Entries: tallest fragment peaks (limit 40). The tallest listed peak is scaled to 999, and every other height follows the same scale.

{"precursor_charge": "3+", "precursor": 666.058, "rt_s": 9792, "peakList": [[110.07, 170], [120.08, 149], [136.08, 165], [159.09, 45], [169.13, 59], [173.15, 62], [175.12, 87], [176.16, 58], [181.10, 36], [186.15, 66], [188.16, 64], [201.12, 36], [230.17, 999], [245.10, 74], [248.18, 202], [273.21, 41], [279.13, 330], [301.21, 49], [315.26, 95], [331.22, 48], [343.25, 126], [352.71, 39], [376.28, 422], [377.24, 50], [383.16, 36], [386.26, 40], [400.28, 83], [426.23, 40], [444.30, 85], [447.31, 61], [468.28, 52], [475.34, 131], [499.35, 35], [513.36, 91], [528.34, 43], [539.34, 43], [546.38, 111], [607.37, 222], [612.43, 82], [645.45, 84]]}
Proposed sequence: (+229.16)-TLYPM(+15.99)VTGGSVVAVK(+229.16) (confidence 99%)
Mods: a TMT 6/10/11-plex tag on the N-terminus, oxidation on M5 and a TMT 6/10/11-plex tag on K15 | Elemental formula: C85[13C]8H156N18[15N]2O25S | Calculated mass: 1995.1480 Da | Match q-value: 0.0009 | Precursor neutral mass: 1995.152 Da | Residues the ladder does not order: P4-V11
Matched peaks:
  136.08 imm Y
  230.17 intact tag
  331.22 b1
  376.28 y1
  444.30 b2
  475.34 y2
  546.38 y3
  607.37 b3
  645.45 y4

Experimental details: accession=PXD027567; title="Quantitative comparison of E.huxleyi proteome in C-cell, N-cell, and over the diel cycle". Species of origin: Emiliania huxleyi. Peptides were generated by digestion with trypsin. Fragmentation by HCD; spectra measured on Q Exactive HF.